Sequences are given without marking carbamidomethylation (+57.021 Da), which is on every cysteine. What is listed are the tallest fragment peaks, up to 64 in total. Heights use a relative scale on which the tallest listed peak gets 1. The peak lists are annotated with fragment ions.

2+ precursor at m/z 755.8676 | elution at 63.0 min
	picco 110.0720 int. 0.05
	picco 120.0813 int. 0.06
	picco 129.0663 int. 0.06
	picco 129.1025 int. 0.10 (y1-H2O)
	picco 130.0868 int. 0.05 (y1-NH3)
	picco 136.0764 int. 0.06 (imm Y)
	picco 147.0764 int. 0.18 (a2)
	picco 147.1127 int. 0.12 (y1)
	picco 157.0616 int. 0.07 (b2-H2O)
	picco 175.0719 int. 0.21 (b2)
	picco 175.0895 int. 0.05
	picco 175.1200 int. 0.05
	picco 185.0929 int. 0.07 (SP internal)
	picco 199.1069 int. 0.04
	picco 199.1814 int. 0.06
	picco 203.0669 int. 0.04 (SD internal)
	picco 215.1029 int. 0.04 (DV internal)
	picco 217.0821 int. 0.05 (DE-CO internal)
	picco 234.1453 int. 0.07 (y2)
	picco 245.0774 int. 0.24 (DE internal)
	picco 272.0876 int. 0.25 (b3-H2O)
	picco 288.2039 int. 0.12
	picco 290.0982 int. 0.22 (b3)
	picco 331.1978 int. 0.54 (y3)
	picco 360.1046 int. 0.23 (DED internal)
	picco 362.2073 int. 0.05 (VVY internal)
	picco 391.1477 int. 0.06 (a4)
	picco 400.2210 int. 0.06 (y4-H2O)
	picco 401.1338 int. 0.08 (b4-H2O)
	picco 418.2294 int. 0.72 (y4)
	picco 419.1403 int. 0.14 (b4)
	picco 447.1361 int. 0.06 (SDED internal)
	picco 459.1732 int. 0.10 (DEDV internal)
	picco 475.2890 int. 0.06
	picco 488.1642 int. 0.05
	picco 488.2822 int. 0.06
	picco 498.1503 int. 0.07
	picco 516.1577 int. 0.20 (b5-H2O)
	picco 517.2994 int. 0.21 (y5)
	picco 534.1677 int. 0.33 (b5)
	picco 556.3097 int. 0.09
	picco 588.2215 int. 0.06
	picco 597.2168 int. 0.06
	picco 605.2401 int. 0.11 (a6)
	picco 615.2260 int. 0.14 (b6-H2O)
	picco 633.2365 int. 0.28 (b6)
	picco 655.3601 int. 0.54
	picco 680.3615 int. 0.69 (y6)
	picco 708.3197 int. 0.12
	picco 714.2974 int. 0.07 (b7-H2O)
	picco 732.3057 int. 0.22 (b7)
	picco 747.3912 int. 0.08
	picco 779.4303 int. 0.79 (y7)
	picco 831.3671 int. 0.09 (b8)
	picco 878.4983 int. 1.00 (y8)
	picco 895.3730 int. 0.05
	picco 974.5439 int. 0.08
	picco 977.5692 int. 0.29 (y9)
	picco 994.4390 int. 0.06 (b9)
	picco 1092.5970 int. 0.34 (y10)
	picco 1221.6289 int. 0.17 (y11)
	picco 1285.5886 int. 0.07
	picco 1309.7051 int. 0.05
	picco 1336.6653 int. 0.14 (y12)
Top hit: SSDEDVVVYVSPSK
Confidence: 99%
Molecular formula: C65H103N15O26 | Theoretical neutral mass: 1509.7199 Da | Precursor mass error: +0.5 ppm | Protein: Helicase (WBGene00104976, A0A2A6BB78) | Location: 828-841 | Measured neutral mass: 1509.721 Da

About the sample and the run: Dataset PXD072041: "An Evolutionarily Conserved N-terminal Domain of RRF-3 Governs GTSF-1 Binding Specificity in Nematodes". The study's record names Caenorhabditis briggsae and Pristionchus pacificus. The sample: material: whole animals (gravid adults); genotype: wild type; treatment: IgG control (rabbit IgG); time: adult; extract: immunoprecipitation. Enzymatic digestion was performed using trypsin. Acquisition details: instrument Q Exactive Plus, fragmentation HCD.